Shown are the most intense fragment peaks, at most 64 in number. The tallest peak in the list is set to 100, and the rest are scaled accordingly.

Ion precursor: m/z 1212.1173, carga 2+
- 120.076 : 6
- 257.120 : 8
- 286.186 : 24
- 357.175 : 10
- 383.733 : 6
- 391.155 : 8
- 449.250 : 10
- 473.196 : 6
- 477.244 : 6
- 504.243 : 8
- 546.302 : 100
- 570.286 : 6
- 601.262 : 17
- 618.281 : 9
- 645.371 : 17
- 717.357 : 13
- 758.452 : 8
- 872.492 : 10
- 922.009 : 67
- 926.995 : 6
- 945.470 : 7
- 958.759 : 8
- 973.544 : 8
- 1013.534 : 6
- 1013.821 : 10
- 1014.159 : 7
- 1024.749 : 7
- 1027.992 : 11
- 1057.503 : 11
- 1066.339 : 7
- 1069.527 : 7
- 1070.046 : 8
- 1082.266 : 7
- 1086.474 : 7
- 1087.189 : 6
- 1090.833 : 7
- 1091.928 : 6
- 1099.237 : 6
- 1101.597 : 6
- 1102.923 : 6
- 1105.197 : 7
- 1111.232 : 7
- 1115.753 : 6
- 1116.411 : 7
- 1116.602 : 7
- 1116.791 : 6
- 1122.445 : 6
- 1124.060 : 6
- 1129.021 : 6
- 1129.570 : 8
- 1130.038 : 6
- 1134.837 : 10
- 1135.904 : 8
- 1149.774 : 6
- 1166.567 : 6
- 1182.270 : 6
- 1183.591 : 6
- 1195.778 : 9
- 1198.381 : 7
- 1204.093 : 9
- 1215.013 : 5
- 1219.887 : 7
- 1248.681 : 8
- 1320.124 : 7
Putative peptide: FDGALNVDLTEFQTNLVPYPR(+14.02), fairly confident
PTMs: methylation on R21 | Precursor error: +1.3 ppm | Share of listed intensity explained: 41% | Cleavages seen: 14 of 20 | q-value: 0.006 | Observed mass: 2422.220 Da
Peak identities: 286.19 -> y2, 449.25 -> y3, 546.30 -> y4, 645.37 -> y5, 758.45 -> y6, 872.49 -> y7, 973.54 -> y8, 1101.60 -> y9, 1248.68 -> y10, 391.16 -> b4, 504.24 -> b5, 618.28 -> b6, 717.36 -> b7, 945.47 -> b9, 1129.57 -> y20-H2O++, 601.26 -> b6-NH3, 357.18 -> internal DGAL

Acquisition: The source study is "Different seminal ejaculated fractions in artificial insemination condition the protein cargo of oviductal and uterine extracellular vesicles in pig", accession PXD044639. Taxon: Sus scrofa domesticus. The sample: strain: Large White x Landrace crossbred sows; time: day 6 after onset of estrus or insemination; method: Agilent 6550 Q-TOF, reversed-phase C18, positive ESI, auto MS/MS. The peptides come from proteins digested with trypsin. Dissociation method: CID.